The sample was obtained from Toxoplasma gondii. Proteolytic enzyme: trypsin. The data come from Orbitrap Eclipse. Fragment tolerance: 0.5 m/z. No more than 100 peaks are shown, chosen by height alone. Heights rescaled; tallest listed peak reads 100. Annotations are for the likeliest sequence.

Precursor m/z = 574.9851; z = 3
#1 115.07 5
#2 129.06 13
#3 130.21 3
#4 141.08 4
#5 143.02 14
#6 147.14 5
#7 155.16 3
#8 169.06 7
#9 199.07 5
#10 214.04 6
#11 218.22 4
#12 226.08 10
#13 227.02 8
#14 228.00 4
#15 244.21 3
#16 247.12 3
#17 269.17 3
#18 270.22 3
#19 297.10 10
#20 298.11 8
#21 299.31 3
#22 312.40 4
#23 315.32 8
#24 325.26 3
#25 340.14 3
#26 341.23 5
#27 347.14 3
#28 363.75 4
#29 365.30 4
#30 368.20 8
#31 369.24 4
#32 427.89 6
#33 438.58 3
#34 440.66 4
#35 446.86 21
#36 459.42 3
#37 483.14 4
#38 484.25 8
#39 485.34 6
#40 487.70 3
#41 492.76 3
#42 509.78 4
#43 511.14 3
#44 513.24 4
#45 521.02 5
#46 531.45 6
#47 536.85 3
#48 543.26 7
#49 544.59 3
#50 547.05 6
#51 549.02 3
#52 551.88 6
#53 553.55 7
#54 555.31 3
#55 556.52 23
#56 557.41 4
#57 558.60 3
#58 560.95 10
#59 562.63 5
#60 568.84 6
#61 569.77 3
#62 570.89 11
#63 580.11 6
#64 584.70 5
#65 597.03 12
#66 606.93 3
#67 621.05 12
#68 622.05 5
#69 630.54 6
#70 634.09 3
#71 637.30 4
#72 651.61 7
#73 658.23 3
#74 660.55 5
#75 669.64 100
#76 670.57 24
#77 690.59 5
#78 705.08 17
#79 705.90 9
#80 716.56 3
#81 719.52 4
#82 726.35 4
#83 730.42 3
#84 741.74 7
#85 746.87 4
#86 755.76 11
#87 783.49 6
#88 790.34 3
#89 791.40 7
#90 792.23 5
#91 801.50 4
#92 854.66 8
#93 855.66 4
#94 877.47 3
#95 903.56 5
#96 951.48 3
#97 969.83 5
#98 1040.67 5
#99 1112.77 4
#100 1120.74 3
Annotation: y(1) (147.14); y(2) (218.22); y(9) (854.66); y(11) (1040.67); y(12)(2+) (556.52); y(13)(2+) (621.05); y(14)(2+) (669.64); y(14)(3+) (446.86); y(15)(2+) (705.08); y(16)(2+) (755.76); b(2) (143.02); b(4) (315.32); y(1)-18 (129.06); b(4)-18 (297.10); b(5)-18 (368.20); y(9)+i (855.66)
Leading candidate: AAATAPEAADAPKAAVVAK
Assignment confidence: 99%
Modified residues: none
Molecular formula: C75H127N21O25
Calculated monoisotopic mass: 1721.9312 Da
Share of listed intensity explained: 38%
Bond coverage: 10 of 18
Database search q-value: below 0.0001
Source protein: Uncharacterized protein (TGME49_264430, S8G7X1)
Species: Toxoplasma gondii
Order not shown by the fragments: A9-D10, A11-V17